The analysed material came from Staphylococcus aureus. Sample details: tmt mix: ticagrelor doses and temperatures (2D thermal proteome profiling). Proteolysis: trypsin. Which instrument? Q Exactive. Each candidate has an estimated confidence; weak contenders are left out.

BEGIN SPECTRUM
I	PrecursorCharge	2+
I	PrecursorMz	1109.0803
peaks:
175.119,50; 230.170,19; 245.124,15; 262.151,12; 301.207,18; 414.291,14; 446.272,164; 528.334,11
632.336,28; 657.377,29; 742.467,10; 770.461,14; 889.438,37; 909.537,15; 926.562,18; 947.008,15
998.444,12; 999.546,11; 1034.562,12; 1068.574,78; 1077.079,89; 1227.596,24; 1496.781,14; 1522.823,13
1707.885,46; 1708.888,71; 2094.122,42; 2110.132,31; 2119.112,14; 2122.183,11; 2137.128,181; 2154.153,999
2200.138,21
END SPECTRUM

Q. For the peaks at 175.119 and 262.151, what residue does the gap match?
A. The two peaks differ by 87.032; this matches serine (S), residue mass 87.032.

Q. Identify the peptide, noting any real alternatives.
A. [TMT6plex]-AINEIRPGM[Oxidation]TGAEADAISR
Match confidence: confident, 98%

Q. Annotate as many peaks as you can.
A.
m/z 175.12: y1
m/z 230.17: whole tag
m/z 245.12: y2-NH3
m/z 262.15: y2
m/z 301.21: b1
m/z 414.29: b2
m/z 446.27: y4
m/z 528.33: b3
m/z 632.34: y6
m/z 657.38: b4
m/z 742.47: a5
m/z 770.46: b5
m/z 889.44: y9
m/z 909.54: b6-NH3
m/z 926.56: b6
m/z 1077.08: precursor-CH4SO²⁺
m/z 1227.60: y13-CH4SO
m/z 1496.78: y15-CH4SO
m/z 1707.89: b15-CH4SO
m/z 1708.89: b15-CH4SO iso1

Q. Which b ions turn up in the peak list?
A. b1, b2, b3, b4, b5 and b6.

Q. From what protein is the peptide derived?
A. Aminopeptidase P family protein (G0X02_12435, A0A6G4IWY2), residues 250 to 268 (shared; other genes: 16).

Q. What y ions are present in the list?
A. y1, y2, y4, y6 and y9.